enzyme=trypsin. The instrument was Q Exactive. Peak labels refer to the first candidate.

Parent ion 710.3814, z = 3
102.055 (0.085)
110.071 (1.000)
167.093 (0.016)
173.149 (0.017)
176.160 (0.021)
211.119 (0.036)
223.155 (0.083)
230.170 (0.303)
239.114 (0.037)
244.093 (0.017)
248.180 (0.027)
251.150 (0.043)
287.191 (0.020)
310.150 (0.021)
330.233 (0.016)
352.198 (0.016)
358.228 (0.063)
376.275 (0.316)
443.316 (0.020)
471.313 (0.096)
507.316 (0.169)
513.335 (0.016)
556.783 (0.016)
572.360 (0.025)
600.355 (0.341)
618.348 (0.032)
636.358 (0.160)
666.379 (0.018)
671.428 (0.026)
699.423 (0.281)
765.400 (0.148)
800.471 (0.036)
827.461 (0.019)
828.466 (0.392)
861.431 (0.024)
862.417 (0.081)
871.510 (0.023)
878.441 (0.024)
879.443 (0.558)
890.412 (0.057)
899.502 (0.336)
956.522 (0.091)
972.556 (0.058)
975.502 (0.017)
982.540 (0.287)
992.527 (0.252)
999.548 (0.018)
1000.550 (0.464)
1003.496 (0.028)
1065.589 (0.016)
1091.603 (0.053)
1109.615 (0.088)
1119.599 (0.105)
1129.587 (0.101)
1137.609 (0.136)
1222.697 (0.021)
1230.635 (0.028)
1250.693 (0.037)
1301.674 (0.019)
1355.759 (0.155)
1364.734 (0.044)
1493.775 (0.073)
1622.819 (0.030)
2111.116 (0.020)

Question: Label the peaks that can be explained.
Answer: 110.07 [imm H], 879.44 [y5], 1000.55 [b8], 828.47 [b6], 600.36 [b4], 899.50 [b7], 376.28 [y1], 230.17 [intact tag], 982.54 [b8-H2O], 699.42 [b5], 992.53 [y6], 507.32 [y2], 636.36 [y3], 765.40 [y4], 1137.61 [b9], 1119.60 [b9-H2O], 1129.59 [y7], 471.31 [b3], 1109.62 [a9], 102.06 [imm E], 223.16 [internal-HI-CO], 862.42 [y5-NH3], 1493.78 [b12], 358.23 [b2], 972.56 [a8], 1364.73 [b11], 251.15 [internal-HI], 239.11 [internal-TH], 1250.69 [b10], 211.12 [internal-TH-CO], 800.47 [a6], 618.35 [y3-H2O], 1622.82 [b13], 1230.64 [y8], 671.43 [a5], 572.36 [a4], 861.43 [y5-H2O], 871.51 [a7], 310.15 [internal-ATH], 1222.70 [a10], 443.32 [a3], 287.19 [b1], 1301.67 [y9], 244.09 [internal-NE], 975.50 [y6-NH3], 556.78 [y7-NH3^2], 352.20 [internal-THI], 330.23 [a2]

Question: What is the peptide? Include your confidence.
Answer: [+229.1629]-GALEVEATHINEEMK[+229.1629] [very strong, 99%]

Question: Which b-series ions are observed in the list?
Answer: b1, b2, b3, b4, b5, b6, b7, b8, b9, b10, b11, b12 and b13.

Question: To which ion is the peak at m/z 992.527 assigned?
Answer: The ion observed at m/z 992.527 is y6. It represents the last 6 residues (INEEMK), charge 1+.